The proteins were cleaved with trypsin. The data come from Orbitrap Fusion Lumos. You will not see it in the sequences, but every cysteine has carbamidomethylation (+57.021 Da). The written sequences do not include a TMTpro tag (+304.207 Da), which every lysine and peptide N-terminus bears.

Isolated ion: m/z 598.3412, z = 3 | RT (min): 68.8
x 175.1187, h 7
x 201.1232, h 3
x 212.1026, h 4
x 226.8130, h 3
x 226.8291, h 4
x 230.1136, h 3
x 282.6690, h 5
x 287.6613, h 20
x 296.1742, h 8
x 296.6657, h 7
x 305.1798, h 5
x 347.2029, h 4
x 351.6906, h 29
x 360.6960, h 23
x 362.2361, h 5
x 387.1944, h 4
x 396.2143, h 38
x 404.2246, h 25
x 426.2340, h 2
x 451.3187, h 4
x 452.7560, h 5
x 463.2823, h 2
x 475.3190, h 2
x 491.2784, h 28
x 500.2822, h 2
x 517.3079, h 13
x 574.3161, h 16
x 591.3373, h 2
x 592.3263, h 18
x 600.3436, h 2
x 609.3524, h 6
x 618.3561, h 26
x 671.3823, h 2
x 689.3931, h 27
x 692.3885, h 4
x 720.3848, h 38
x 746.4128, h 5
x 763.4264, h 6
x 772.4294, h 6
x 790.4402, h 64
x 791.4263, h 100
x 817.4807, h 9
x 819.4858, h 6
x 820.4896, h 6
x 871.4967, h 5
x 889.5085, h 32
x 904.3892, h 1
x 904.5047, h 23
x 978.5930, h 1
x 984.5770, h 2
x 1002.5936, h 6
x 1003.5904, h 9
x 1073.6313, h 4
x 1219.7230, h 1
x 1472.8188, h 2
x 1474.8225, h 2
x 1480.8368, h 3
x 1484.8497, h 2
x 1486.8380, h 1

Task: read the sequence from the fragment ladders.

Precursor m/z 598.3412 at 3+ works out to 1792.002 Da neutral mass.

y series read C-terminus first; origin at water plus a proton (19.018):
y1 175.1187: +156.1009 = R
y3 347.2029: +172.0842 = possibly A + T (order not shown)
y4 404.2246: +57.0217 = G
y5 517.3079: +113.0833 = L/I
y6 618.3561: +101.0482 = T
y7 689.3931: +71.0370 = A
y8 790.4402: +101.0471 = T
y9 889.5085: +99.0683 = V
y10 1002.5936: +113.0851 = L/I
y11 1073.6313: +71.0377 = A
The whole peptide (MH+) lies 719.38 above the last y ion, matching residues left unassigned

In the b series, reading runs from the N-terminus and begins at a proton (1.007):
b1 362.2361: +361.2288 = G with the terminal +304.21
b2 491.2784: +129.0423 = E
b3 592.3263: +101.0479 = T
b4 720.3848: +128.0585 = Q
b5 791.4263: +71.0415 = A
b6 904.5047: +113.0784 = L/I

From these steps alone: GETQALVTATLG<gap 172.0842>R. Leu and Ile weigh the same, so both are written L.

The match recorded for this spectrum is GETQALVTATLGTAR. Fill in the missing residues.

- TA: calculated 172.085, observed 172.0842
The peptide's calculated mass is 1792.002 Da.

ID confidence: secure, 99%
Matched peaks: 175.12 -> y1; 201.12 -> int(VT); 212.10 -> int(TQ-H2O); 230.11 -> int(TQ); 347.20 -> y3; 362.24 -> b1; 387.19 -> y4-NH3; 404.22 -> y4; 463.28 -> a2; 491.28 -> b2; 500.28 -> y5-NH3; 517.31 -> y5; 574.32 -> b3-H2O; 592.33 -> b3; 600.34 -> y6-H2O; 618.36 -> y6; 671.38 -> y7-H2O; 689.39 -> y7; 692.39 -> a4; 720.38 -> b4; 763.43 -> a5; 772.43 -> y8-H2O; 790.44 -> y8; 791.43 -> b5; 871.50 -> y9-H2O; 889.51 -> y9; 904.50 -> b6; 984.58 -> y10-H2O; 1002.59 -> y10; 1073.63 -> y11